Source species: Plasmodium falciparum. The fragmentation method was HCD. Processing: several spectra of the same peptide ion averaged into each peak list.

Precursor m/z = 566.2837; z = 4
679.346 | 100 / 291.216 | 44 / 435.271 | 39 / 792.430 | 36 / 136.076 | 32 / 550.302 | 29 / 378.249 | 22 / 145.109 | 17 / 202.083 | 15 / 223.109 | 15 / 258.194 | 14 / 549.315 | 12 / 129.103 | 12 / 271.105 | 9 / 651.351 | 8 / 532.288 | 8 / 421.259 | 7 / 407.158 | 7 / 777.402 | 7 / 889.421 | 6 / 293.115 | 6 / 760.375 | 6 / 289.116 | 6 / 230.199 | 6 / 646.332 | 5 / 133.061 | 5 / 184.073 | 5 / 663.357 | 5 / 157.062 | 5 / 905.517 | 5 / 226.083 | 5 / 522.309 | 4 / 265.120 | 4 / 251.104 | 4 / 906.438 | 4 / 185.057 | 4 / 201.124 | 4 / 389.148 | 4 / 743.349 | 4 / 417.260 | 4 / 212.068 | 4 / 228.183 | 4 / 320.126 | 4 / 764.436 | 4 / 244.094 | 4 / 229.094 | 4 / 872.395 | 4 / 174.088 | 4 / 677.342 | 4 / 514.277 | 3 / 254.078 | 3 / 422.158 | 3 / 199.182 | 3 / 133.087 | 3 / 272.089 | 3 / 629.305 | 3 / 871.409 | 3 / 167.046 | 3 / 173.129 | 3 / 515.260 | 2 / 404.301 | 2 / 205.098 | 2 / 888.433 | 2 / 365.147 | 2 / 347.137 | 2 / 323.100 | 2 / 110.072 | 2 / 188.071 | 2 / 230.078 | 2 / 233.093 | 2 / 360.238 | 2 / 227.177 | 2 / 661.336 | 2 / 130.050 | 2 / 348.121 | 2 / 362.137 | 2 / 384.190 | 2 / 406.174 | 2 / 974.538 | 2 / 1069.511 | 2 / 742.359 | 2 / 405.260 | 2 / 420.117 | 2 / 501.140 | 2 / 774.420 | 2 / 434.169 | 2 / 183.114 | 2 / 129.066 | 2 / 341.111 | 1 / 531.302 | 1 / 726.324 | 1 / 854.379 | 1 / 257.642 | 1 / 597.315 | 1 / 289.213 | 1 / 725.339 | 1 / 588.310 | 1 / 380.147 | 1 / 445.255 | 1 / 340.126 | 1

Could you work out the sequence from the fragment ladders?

Precursor record: m/z 566.2837 | charge 4+ | neutral mass 2261.106 Da.

Starting from water plus a proton (19.018), the y series reads from the C-terminus:
y1 291.216: +272.198 = K(+144.10)
y2 378.249: +87.033 = S
y3 435.271: +57.022 = G
y4 549.315: +114.044 = N
y5 663.357: +114.042 = N
y6 777.402: +114.045 = N
y7 906.438: +129.036 = E
y8 1069.511: +163.073 = Y
From the end of the y ladder to the whole peptide (MH+): 1192.60 = residues left unassigned

The b-ion series, read from the N-terminus, with a start of 1.007 (one proton):
b1 258.194: +257.187 = L/I with the terminal +144.10
b2 421.259: +163.065 = Y
b3 550.302: +129.043 = E
b4 679.346: +129.044 = E
b5 792.430: +113.084 = L/I
b6 905.517: +113.087 = L/I

b 905.517 plus y 1069.511 differs from the neutral mass plus two protons by 288.09 = residues left unassigned

Sequence with mass gaps: [iTRAQ4plex]-LYEELL[gap 288.09]YENNNGSK[iTRAQ4plex]. Mass does not tell L from I, so L stands for either.

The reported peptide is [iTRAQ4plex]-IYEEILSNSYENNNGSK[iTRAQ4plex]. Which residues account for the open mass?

288.09 = SNS (calculated 288.107)
Total: 2261.106 Da calculated, 2261.106 Da from the precursor.

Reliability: 99%
Ion assignments: 136.076 -> imm(Y), 145.109 -> whole tag, 173.129 -> internal-LS-CO, 174.088 -> internal-SN-CO, 183.114 -> internal-LS-H2O, 184.073 -> internal-SN-H2O, 199.182 -> internal-IL-CO, 201.124 -> internal-LS, 202.083 -> internal-SN, 223.109 -> internal-SY-CO, 226.083 -> internal-EN-H2O, 227.177 -> internal-IL, 229.094 -> internal-NN, 230.199 -> a1, 233.093 -> internal-SY-H2O, 244.094 -> internal-EN, 251.104 -> internal-SY, 258.194 -> b1, 265.120 -> internal-YE-CO, 271.105 -> internal-SNS-H2O, 289.116 -> internal-SNS, 291.216 -> y1, 293.115 -> internal-YE, 347.137 -> internal-NSY-H2O, 360.238 -> y2-H2O, 362.137 -> internal-SYE-H2O, 365.147 -> internal-NSY, 378.249 -> y2, 380.147 -> internal-SYE, 389.148 -> internal-YEN-H2O, 407.158 -> internal-YEN, 417.260 -> y3-H2O, 421.259 -> b2, 422.158 -> internal-YEE, 435.271 -> y3, 522.309 -> a3, 531.302 -> y4-H2O, 532.288 -> b3-H2O, 549.315 -> y4, 550.302 -> b3, 646.332 -> y5-NH3, 651.351 -> a4, 661.336 -> b4-H2O, 663.357 -> y5, 679.346 -> b4, 760.375 -> y6-NH3, 764.436 -> a5, 774.420 -> b5-H2O, 777.402 -> y6, 792.430 -> b5, 888.433 -> y7-H2O, 889.421 -> y7-NH3, 905.517 -> b6, 906.438 -> y7, 974.538 -> b7-H2O, 1069.511 -> y8